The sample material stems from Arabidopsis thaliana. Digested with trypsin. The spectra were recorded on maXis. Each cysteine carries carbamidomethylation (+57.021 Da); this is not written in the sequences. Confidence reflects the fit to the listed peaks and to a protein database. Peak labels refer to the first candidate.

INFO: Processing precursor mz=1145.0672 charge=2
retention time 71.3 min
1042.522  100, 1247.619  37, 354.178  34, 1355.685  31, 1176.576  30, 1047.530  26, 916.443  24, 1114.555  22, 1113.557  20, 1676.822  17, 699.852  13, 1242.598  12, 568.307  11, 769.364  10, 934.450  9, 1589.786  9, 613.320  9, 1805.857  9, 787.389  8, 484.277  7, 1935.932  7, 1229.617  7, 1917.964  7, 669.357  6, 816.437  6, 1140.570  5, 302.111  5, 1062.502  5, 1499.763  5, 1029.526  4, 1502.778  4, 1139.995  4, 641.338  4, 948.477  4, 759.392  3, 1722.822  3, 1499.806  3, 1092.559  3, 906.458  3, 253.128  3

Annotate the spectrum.
y2 +PH at 253.13, y3 +T at 354.18, y5 +TI at 568.31, y6 +T at 669.36, y7 +F at 816.44, y9 +PE at 1042.52, y10 +A at 1113.56, y11 +E at 1242.60, y12 +L at 1355.69, y14 +SF at 1589.79, y15 +S at 1676.82, y16 +E at 1805.86, b5 at 484.28, b6 +E at 613.32, b8 +SS at 787.39, b9 +F at 934.45, b10 +L at 1047.53, b11 +E at 1176.58, b12 +A at 1247.62, b8-H2O at 769.36, b9-H2O at 916.44, b10-H2O at 1029.53, b12-H2O at 1229.62, b18-H2O at 1917.96, a8 at 759.39, a9 at 906.46, y10 iso1 at 1114.56

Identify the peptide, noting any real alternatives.
1) AIDLAESSFLEAPEFTTITPH (secure)

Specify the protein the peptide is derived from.
Anthranilate synthase alpha subunit 2, chloroplastic (ASA2, P32069), residues 597 to 617; the same sequence is also encoded elsewhere (other genes: 2).

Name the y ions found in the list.
y2, y3, y5, y6, y7, y9, y10, y11, y12, y14, y15 and y16.